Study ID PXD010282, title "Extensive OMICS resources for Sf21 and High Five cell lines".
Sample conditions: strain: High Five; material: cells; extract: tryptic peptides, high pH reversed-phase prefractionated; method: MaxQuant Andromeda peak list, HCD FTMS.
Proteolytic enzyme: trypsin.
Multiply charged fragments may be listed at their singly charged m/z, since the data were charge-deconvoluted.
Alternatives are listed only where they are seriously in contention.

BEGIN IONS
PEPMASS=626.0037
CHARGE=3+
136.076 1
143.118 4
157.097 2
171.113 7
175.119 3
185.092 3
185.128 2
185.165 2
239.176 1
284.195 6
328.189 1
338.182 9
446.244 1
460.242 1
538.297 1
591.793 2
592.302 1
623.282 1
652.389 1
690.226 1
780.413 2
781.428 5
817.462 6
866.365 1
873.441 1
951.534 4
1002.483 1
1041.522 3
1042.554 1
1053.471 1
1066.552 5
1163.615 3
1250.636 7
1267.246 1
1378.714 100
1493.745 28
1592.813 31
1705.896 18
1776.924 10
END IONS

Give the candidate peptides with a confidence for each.
VAIVDPVYEPVRAEYR, probability 0.99

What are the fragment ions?
136.076 [Y immonium], 143.118 [a(2)+], 171.113 [b(2)+], 175.119 [y(1)+], 185.128 [internal-AI], 284.195 [b(3)+], 328.189 [internal-IVD], 338.182 [y(2)+], 591.793 [y(9)++], 1378.714 [y(11)+], 1493.745 [y(12)+], 1592.813 [y(13)+], 1705.896 [y(14)+], 1776.924 [y(15)+]

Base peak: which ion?
The ion observed at m/z 1378.714 is y(11)+. It represents the last 11 residues (PVYEPVRAEYR), charge 1+.

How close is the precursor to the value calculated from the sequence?
Referenced to the computed m/z of 626.0036, the error is +0.1 ppm.